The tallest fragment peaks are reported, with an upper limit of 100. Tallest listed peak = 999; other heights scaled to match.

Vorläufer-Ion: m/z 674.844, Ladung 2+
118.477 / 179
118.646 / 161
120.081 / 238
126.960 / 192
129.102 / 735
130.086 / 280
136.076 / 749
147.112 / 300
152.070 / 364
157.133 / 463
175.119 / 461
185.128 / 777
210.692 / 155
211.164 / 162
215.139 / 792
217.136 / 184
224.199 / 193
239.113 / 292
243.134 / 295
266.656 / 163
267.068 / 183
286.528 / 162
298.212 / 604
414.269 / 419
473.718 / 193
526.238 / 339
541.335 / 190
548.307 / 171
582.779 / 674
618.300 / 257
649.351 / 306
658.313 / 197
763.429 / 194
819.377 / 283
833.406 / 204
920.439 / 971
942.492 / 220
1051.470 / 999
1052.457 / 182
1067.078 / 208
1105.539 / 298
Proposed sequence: LALMTEEEREK, 0.99
Mods: none
Calculated monoisotopic mass: 1347.6704 Da
Share of listed intensity explained: 40%
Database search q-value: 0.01
Source protein: tRNA (guanine(9)-N(1))-methyltransferase (AXG93_1962s1330, A0A176WGK1)
Protein's organism: Marchantia polymorpha
Assigned peaks:
- y1-H2O, 129.102
- y1-NH3, 130.086
- y1, 147.112
- a2, 157.133
- b2, 185.128
- b3, 298.212
- y8(2+), 526.238
- y9(2+), 582.779
- y10(2+), 618.300
- y6, 819.377
- y8, 1051.470

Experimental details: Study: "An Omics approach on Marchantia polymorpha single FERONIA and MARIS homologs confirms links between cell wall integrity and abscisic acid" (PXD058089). Organism: Marchantia polymorpha. Sample details: run type: fraction series; material: thallus with rhizoids; pooled conditions: Tak-1, Tak-2, Mpfer-1, Mpmri-1; extract: strong cation exchange fractionation; fraction: SCX fraction 7. The protease here was trypsin. Measured on Q Exactive Plus (HCD).